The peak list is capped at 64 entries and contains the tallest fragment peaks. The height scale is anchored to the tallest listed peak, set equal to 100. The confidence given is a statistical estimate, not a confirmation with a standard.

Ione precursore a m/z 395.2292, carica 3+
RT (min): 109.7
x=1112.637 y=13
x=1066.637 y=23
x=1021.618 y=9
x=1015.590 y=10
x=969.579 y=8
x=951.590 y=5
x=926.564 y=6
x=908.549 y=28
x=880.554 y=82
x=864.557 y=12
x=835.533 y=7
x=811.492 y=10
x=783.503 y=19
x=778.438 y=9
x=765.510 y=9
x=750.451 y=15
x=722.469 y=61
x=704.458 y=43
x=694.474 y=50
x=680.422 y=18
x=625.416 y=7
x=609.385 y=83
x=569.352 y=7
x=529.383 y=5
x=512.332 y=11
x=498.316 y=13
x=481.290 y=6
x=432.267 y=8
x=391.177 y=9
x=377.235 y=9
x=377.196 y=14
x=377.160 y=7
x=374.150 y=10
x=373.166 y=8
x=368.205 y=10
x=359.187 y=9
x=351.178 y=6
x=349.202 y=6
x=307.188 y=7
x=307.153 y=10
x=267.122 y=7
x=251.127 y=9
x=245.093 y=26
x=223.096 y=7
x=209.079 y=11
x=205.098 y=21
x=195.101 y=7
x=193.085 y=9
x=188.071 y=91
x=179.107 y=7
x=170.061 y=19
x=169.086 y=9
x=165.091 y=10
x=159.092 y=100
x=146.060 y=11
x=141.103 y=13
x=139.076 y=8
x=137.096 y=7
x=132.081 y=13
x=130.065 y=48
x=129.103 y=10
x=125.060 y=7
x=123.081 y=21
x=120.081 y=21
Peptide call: APNRLKIWW
Confidence: near certain
Alternative assignments: nothing close
Modified residues: none
Calculated monoisotopic mass: 1182.6662 Da
Precursor error: -0.4 ppm
Bond coverage: 5 of 8
From protein: Laminin subunit beta-1 (LAMB1, P07942)
Species: Homo sapiens
Residues the ladder does not order: N3-K6
Fragment annotation: {"141.10": "a2", "159.09": "imm. W", "205.10": "y1", "373.17": "y2-H2O", "391.18": "y2", "481.29": "b8-H2O 2+", "680.42": "b6", "1015.59": "y7", "1112.64": "y8"}

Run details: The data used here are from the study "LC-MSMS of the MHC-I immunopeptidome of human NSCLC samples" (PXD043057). Species: Homo sapiens. Conditions of this sample: material: lung tumor tissue; clinical group: non-small cell lung carcinoma; extract: MHC class I immunoprecipitation (W6/32), eluted peptides. Take into account that no protease digestion was applied to these peptides. Spectra from orbitrap.